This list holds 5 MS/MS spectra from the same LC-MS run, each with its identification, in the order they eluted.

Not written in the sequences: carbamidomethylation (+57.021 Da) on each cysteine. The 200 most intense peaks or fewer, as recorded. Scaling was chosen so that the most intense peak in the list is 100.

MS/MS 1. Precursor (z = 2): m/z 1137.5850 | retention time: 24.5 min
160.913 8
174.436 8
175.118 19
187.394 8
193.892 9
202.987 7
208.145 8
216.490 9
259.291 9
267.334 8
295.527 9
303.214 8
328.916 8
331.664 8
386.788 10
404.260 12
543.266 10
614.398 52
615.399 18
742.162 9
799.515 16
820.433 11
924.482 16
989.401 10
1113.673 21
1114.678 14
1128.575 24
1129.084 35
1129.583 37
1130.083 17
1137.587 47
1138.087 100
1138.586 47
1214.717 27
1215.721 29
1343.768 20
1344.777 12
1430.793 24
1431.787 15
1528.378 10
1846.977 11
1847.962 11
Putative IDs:
#1 EGLQSSNQSETGGLSGKPLTKR (0.90)
Peak labels: 175.118 [y1] | 303.214 [y2] | 404.260 [y3] | 614.398 [y5] | 615.399 [y5 isotope] | 799.515 [y7] | 1113.673 [y11] | 1114.678 [y11 isotope] | 1128.575 [parent-H2O++] | 1129.084 [parent-H2O++ isotope] | 1129.583 [parent-H2O++ 2nd isotope] | 1130.083 [parent-H2O++ 3rd isotope] | 1137.587 [parent++] | 1138.087 [parent++ isotope] | 1138.586 [parent++ 2nd isotope] | 1214.717 [y12] | 1215.721 [y12 isotope] | 1343.768 [y13] | 1344.777 [y13 isotope] | 1430.793 [y14] | 1431.787 [y14 isotope] | 1846.977 [y18]

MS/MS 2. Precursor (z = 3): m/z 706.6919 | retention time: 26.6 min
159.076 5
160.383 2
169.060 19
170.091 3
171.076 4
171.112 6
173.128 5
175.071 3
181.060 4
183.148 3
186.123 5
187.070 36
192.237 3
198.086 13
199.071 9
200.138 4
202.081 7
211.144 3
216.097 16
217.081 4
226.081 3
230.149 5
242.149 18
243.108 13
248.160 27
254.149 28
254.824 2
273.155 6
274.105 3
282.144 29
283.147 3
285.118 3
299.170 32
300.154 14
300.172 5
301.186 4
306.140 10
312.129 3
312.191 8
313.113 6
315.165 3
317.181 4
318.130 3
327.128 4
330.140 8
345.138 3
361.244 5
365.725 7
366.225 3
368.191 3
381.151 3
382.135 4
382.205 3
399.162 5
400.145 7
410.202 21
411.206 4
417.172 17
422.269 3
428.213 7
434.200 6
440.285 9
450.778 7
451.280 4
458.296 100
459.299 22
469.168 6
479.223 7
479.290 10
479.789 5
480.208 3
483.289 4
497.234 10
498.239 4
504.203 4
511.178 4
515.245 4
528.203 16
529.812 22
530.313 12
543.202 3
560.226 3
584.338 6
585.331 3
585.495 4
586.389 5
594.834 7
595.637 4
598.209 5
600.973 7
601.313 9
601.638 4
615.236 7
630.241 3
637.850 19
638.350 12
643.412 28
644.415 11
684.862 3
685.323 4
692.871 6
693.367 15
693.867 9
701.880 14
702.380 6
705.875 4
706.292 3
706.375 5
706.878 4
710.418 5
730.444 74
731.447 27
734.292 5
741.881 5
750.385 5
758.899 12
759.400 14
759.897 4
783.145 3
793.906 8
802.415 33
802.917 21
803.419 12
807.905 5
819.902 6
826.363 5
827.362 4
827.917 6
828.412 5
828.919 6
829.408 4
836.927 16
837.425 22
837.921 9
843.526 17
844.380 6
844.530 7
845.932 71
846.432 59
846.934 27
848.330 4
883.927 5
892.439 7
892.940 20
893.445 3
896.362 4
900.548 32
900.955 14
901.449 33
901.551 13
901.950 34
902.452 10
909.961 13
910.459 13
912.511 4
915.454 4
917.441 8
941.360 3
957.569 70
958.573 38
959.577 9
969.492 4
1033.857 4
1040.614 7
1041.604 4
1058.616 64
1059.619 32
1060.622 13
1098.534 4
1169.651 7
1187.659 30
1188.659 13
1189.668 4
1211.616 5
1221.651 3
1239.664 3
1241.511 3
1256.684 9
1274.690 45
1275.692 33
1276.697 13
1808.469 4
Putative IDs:
#1 EGLQSSNQSETGGLSGKPLTK (0.99)
Peak labels: 159.076 [a2] | 169.060 [b2-H2O] | 171.112 [internal GL] | 175.071 [internal SS] | 183.148 [internal PL-CO] | 186.123 [internal GK] | 187.070 [b2] | 198.086 [internal QS-H2O] | 199.071 [internal SE-H2O] | 202.081 [internal SN] | 211.144 [internal PL] | 216.097 [internal QS] | 217.081 [internal SE] | 230.149 [y2-H2O] | 242.149 [internal LQ] | 243.108 [internal NQ] | 248.160 [y2] | 273.155 [internal SGK] | 282.144 [b3-H2O] | 283.147 [b3-H2O isotope] | 299.170 [internal GLQ] | 300.154 [b3] | 300.172 [internal GLQ isotope] | 312.129 [internal SNQ-H2O] | 312.191 [internal PLT] | 315.165 [internal GGLS] | 318.130 [internal SET] | 327.128 [internal QSE-H2O] | 330.140 [internal SNQ] | 345.138 [internal QSE] | 361.244 [y3] | 365.725 [y7++] | 366.225 [y7++ isotope] | 410.202 [b4-H2O] | 411.206 [b4-H2O isotope] | 417.172 [internal QSSN] | 422.269 [y8++] | 428.213 [b4] | 440.285 [y4-H2O] | 450.778 [y9++] | 451.280 [y9++ isotope] | 458.296 [y4] | 459.299 [y4 isotope] | 479.290 [y10++] | 479.789 [y10++ isotope] | 497.234 [b5-H2O] | 498.239 [b5-H2O isotope] | 515.245 [b5] | 529.812 [y11++] | 530.313 [y11++ isotope] | 585.331 [y12-H2O++] | 586.389 [y5] | 637.850 [y13++] | 638.350 [y13++ isotope] | 643.412 [y6] | 644.415 [y6 isotope] | 692.871 [y14-H2O++] | 693.367 [y14-NH3++] | 693.867 [y14-NH3++ isotope] | 701.880 [y14++] | 702.380 [y14++ isotope] | 730.444 [y7] | 731.447 [y7 isotope] | 750.385 [y15-NH3++] | 758.899 [y15++] | 759.400 [y15++ isotope] | 759.897 [y15++ 2nd isotope] | 793.906 [y16-NH3++] | 802.415 [y16++] | 802.917 [y16++ isotope] | 803.419 [y16++ 2nd isotope] | 826.363 [b8-H2O] | 827.362 [b8-H2O isotope] | 836.927 [y17-H2O++] | 837.425 [y17-NH3++] | 837.921 [y17-NH3++ isotope] | 843.526 [y8] | 844.380 [b8] | 844.530 [y8 isotope] | 845.932 [y17++] | 846.432 [y17++ isotope] | 846.934 [y17++ 2nd isotope] | 900.548 [y9] | 900.955 [y18-H2O++] | 901.449 [y18-NH3++] | 901.551 [y9 isotope] | 901.950 [y18-NH3++ isotope] | 902.452 [y18-NH3++ 2nd isotope] | 909.961 [y18++] | 910.459 [y18++ isotope] | 957.569 [y10] | 958.573 [y10 isotope] | 959.577 [y10 2nd isotope] | 1040.614 [y11-H2O] | 1058.616 [y11] | 1059.619 [y11 isotope] | 1060.622 [y11 2nd isotope] | 1169.651 [y12-H2O] | 1187.659 [y12] | 1188.659 [y12 isotope] | 1189.668 [y12 2nd isotope] | 1256.684 [y13-H2O] | 1274.690 [y13] | 1275.692 [y13 isotope] | 1276.697 [y13 2nd isotope]

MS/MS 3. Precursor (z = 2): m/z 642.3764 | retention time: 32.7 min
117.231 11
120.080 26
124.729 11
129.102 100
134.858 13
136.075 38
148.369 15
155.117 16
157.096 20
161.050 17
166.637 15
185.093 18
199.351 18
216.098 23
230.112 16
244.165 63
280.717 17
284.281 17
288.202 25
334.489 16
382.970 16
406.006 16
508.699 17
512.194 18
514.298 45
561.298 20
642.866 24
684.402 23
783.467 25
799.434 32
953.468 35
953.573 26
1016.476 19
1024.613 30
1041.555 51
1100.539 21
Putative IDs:
#1 MKAGIVGLPNVGK (0.90)
Peak labels: 129.102 [y1-H2O] | 514.298 [y5] | 684.402 [y7] | 783.467 [y8] | 953.573 [y10] | 1024.613 [y11]

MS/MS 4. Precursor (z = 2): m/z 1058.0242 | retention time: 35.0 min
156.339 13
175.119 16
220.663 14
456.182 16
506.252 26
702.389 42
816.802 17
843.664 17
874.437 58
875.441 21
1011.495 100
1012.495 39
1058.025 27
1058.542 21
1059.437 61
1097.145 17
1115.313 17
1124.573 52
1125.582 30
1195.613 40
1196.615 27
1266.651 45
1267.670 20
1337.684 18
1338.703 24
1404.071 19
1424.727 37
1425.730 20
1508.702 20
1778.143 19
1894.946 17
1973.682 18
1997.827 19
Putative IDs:
#1 LIEDGYSAAALHGDLSQAQR (0.90)
Peak labels: 175.119 [y1] | 702.389 [y6] | 874.437 [y8] | 875.441 [y8 isotope] | 1011.495 [y9] | 1012.495 [y9 isotope] | 1058.025 [parent++] | 1124.573 [y10] | 1125.582 [y10 isotope] | 1195.613 [y11] | 1196.615 [y11 isotope] | 1266.651 [y12] | 1337.684 [y13] | 1424.727 [y14] | 1425.730 [y14 isotope]

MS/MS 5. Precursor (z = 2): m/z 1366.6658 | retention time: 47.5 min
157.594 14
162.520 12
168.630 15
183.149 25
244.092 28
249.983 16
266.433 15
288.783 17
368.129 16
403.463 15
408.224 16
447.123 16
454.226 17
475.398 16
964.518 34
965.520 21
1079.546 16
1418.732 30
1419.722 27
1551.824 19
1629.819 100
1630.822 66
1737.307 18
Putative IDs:
#1 ENPIVFAM(ox)ANPNPEIDYNLAVQTR (0.90)
Peak labels: 244.092 [b2] | 454.226 [b4] | 964.518 [y8] | 965.520 [y8 isotope] | 1079.546 [y9] | 1418.732 [y12] | 1629.819 [y14] | 1630.822 [y14 isotope]

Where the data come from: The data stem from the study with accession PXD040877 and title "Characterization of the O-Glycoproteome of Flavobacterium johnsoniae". The sample was prepared from Flavobacterium johnsoniae UW101. Sample conditions: strain: UW101; extract: SDS-PAGE gel bands, trypsin digest. Peptides were generated by digestion with trypsin. Spectrometer: Orbitrap Fusion Lumos.